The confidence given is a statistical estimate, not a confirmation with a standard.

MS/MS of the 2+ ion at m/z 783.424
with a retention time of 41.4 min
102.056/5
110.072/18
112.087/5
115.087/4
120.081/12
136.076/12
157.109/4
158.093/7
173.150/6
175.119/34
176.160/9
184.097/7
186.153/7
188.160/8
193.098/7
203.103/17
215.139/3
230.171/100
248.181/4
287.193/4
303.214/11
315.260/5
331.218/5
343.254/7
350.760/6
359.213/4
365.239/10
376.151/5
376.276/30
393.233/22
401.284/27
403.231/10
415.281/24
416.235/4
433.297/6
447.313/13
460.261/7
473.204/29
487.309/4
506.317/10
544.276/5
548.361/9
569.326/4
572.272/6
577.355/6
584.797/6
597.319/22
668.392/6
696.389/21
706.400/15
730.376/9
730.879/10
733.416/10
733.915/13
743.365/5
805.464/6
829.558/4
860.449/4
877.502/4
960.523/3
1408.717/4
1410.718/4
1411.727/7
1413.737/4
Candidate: [+229.1629]-YLAEVATGEK[+100.0160]R
Probability correct: 0.85
Mods: a TMT 6/10/11-plex tag on the N-terminus and succinylation on K10 | Molecular formula: C66[13C]4H113N16[15N]O23 | Calculated mass: 1564.8300 Da | Matched intensity: 37% | From protein: 14-3-3 protein gamma (Ywhag, P61982) | Location: 133-143 | Organism: Mus musculus | Neutral mass: 1564.833 Da | Residues whose order the peaks leave open: A6-E9
What each peak is: 230.171 = intact tag | 175.119 = y1 | 393.233 = b1 | 706.400 = b4 | 136.076 = imm(Y) | 365.239 = a1 | 403.231 = y2 | 506.317 = b2 | 158.093 = y1-NH3 | 577.355 = b3 | 572.272 = y4-NH3 | 805.464 = b5 | 102.056 = imm(E) | 112.087 = imm(R-NH3) | 743.365 = y6-H2O | 157.109 = y1-H2O | 860.449 = y7

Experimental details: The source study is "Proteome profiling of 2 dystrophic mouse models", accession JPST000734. The sample analysed here came from Mus musculus. Experimental condition: strain: C57BL/6 background; material: tibialis anterior muscle; health: mixed: healthy and Duchenne muscular dystrophy models; multiplexed genotypes: wild type, mdx, mdx52 (3 mice each); fraction: IEF fraction 33. The digest was prepared with trypsin. Note that the data were acquired on Q Exactive with HCD fragmentation.